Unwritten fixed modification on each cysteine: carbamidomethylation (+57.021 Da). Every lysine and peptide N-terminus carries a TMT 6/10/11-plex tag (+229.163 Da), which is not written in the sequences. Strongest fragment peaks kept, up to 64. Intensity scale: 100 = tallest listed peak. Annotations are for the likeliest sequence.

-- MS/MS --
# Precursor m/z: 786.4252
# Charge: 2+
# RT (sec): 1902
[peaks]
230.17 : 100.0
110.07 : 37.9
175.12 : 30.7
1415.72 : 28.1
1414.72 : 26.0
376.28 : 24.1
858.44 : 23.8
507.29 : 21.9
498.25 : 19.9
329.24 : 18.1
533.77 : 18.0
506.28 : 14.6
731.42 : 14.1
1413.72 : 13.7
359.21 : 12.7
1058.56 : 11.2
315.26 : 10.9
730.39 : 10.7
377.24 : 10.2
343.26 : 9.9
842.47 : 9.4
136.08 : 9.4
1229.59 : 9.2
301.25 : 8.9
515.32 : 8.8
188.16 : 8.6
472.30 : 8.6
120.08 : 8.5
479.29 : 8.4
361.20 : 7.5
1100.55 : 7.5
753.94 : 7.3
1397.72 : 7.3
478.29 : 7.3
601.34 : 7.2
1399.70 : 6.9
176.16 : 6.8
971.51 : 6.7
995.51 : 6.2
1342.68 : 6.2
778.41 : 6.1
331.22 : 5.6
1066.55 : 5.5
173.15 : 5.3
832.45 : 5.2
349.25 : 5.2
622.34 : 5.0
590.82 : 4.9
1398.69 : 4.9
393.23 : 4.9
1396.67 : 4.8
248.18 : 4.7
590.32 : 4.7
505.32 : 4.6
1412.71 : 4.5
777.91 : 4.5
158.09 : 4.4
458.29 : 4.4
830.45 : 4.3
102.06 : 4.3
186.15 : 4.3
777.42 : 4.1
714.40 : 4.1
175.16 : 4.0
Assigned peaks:
102.06	imm(E)
110.07	imm(H)
120.08	imm(F)
158.09	y1-NH3+
175.12	y1+
230.17	intact tag
315.26	a1+
343.26	b1+
393.23	y3+
472.30	b2+
498.25	b6++
533.77	b7++
590.32	b8++
590.82	b8++ isotope
601.34	b3+
714.40	y6+
730.39	b4+
777.42	prec-H2O++
777.91	prec-NH3++
778.41	prec-NH3++ isotope
830.45	a5+
842.47	y7+
858.44	b5+
971.51	y8+
995.51	b6+
1066.55	b7+
1100.55	y9+
1229.59	y10+
1397.72	b10+
Proposed sequence: LEEEQHALFAR [99%]
Mods: only the fixed ones; Chemical formula: C67[13C]4H111N18[15N]O21; Calculated mass: 1570.8306 Da; Cleavages seen: 9 of 10; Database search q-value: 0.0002; Protein match: Isoform 4 of Inhibitor of nuclear factor kappa-B kinase-interacting protein (IKBIP, Q70UQ0-4); Residues: 241-251; Protein's organism: Homo sapiens; Measured neutral mass: 1570.836 Da; Residues the ladder does not order: F9-A10

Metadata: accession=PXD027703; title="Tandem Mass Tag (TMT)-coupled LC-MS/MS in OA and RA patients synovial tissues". Taxon: Homo sapiens. Quantitative proteomics comparing synovial tissue from rheumatoid arthritis and osteoarthritis patients undergoing joint replacement. Patient samples were pooled into three groups per disease, TMT-labelled, combined into one multiplex and fractionated by high pH reversed phase; each run is one fraction of the mixed sample. Recorded for this sample: run type: fraction series; material: synovial tissue; mixed groups: rheumatoid arthritis pools and osteoarthritis pools; extract: high pH reversed-phase peptide fraction. The peptides result from digestion with trypsin. The measurements used Q Exactive as the mass spectrometer and HCD for fragmentation.